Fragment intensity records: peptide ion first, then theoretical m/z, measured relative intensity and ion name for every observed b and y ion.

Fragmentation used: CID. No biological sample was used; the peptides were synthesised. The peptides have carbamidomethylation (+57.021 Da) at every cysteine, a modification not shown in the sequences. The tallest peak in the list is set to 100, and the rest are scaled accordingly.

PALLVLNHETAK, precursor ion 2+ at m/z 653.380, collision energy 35
812.426 | 100 "y7"
911.495 | 85 "y8"
569.335 | 51 "y10²⁺"
699.342 | 46 "y6"
282.181 | 39 "b3"
395.265 | 38 "b4"
1024.579 | 38 "y9"
494.334 | 37 "b5"
604.854 | 24 "y11²⁺"
544.809 | 23 "b10²⁺"
607.418 | 23 "b6"
512.793 | 21 "y9²⁺"
585.299 | 19 "y5"
987.562 | 15 "b9"
1159.647 | 13 "b11"
448.240 | 12 "y4"
858.520 | 12 "b8"
1137.663 | 11 "y10"
1088.610 | 10 "b10"
319.198 | 9 "y3"
429.763 | 5 "b8²⁺"
456.251 | 5 "y8²⁺"
580.327 | 5 "b11²⁺"
721.461 | 5 "b7"
218.150 | 3 "y2"
406.717 | 2 "y7²⁺"
1208.700 | 1 "y11"

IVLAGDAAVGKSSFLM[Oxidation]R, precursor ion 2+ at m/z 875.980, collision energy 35
941.487 | 100 "y8"
769.903 | 47 "y15²⁺"
1040.556 | 46 "y9"
756.371 | 45 "y6"
1182.630 | 36 "y11"
711.404 | 35 "b8"
810.472 | 35 "b9"
1111.593 | 33 "y10"
713.361 | 29 "y14²⁺"
1354.678 | 20 "y13"
591.819 | 15 "y11²⁺"
1297.657 | 15 "y12"
669.339 | 14 "y5"
569.329 | 13 "b6"
1425.715 | 13 "y14"
677.843 | 12 "y13²⁺"
640.366 | 11 "b7"
884.466 | 10 "y7"
867.493 | 9 "b10"
1082.620 | 8 "b12"
1576.840 | 8 "b16"
326.244 | 7 "b3"
454.302 | 5 "b5"
556.300 | 5 "y10²⁺"
582.307 | 5 "y4"
819.438 | 5 "y16²⁺"
1316.721 | 5 "b14"
1429.805 | 5 "b15"
435.238 | 4 "y3"
471.247 | 4 "y8²⁺"
498.298 | 3 "b11²⁺"
520.781 | 3 "y9²⁺"
541.814 | 3 "b12²⁺"
649.332 | 3 "y12²⁺"
995.588 | 3 "b11"
1169.652 | 3 "b13"
1538.800 | 3 "y15"
397.281 | 2 "b4"
585.330 | 1 "b13²⁺"

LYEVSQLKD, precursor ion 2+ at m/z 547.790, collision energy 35
818.425 | 100 "y7"
689.383 | 43 "y6"
277.155 | 40 "b2"
833.440 | 36 "b7"
590.314 | 35 "y5"
481.271 | 34 "b8²⁺"
406.197 | 27 "b3"
505.266 | 25 "b4"
262.140 | 11 "y2"
375.224 | 9 "y3"
503.282 | 8 "y4"
720.356 | 8 "b6"
981.489 | 7 "y8"
961.535 | 6 "b8"
592.298 | 5 "b5"
491.248 | 4 "y8²⁺"
409.716 | 1 "y7²⁺"

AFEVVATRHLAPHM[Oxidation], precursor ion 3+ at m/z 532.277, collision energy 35
688.859 | 100 "y12²⁺"
574.803 | 47 "y10²⁺"
624.338 | 46 "y11²⁺"
715.389 | 31 "b13²⁺"
219.113 | 15 "b2"
400.165 | 12 "y3"
525.269 | 12 "y9²⁺"
489.751 | 11 "y8²⁺"
506.272 | 10 "b9²⁺"
348.155 | 9 "b3"
447.224 | 8 "b4"
471.202 | 8 "y4"
598.333 | 7 "b11²⁺"
562.814 | 6 "b10²⁺"
439.227 | 5 "y7²⁺"
584.286 | 5 "y5"
762.393 | 5 "y13²⁺"
721.345 | 4 "y6"
303.112 | 3 "y2"
361.176 | 3 "y6²⁺"
437.743 | 3 "b8²⁺"
874.478 | 3 "b8"
978.494 | 3 "y8"
166.053 | 2 "y1"
546.292 | 2 "b5"
617.329 | 2 "b6"
200.586 | 1 "y3²⁺"

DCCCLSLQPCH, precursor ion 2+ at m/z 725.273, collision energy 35
413.160 | 100 "y3"
1037.385 | 90 "b8"
741.335 | 31 "y6"
909.326 | 27 "b7"
709.210 | 22 "b5"
541.219 | 19 "y4"
654.303 | 15 "y5"
796.242 | 11 "b6"
667.759 | 9 "y10²⁺"
587.744 | 8 "y9²⁺"
854.419 | 8 "y7"
1014.450 | 8 "y8"
1174.480 | 8 "y9"
596.126 | 6 "b4"
316.107 | 4 "y2"
1294.468 | 4 "b10"
276.065 | 3 "b2"
436.096 | 3 "b3"

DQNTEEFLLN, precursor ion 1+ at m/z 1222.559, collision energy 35
1090.505 | 100 "b9"
977.421 | 48 "b8"
864.337 | 14 "b7"
717.269 | 8 "b6"
979.473 | 3 "y8"
588.226 | 2 "b5"
865.430 | 1 "y7"

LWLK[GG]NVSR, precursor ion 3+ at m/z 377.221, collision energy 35
415.746 | 100 "y6²⁺"
262.151 | 62 "y2"
300.171 | 37 "b2"
508.785 | 35 "y7²⁺"
328.200 | 32 "b4²⁺"
475.262 | 24 "y4"
655.393 | 24 "b4"
359.204 | 21 "y5²⁺"
434.756 | 21 "b6²⁺"
361.219 | 19 "y3"
413.255 | 12 "b3"
175.119 | 4 "y1"
238.135 | 4 "y4²⁺"
385.221 | 2 "b5²⁺"
478.272 | 2 "b7²⁺"
159.092 | 1 "imm W"
181.113 | 1 "y3²⁺"
769.436 | 1 "b5"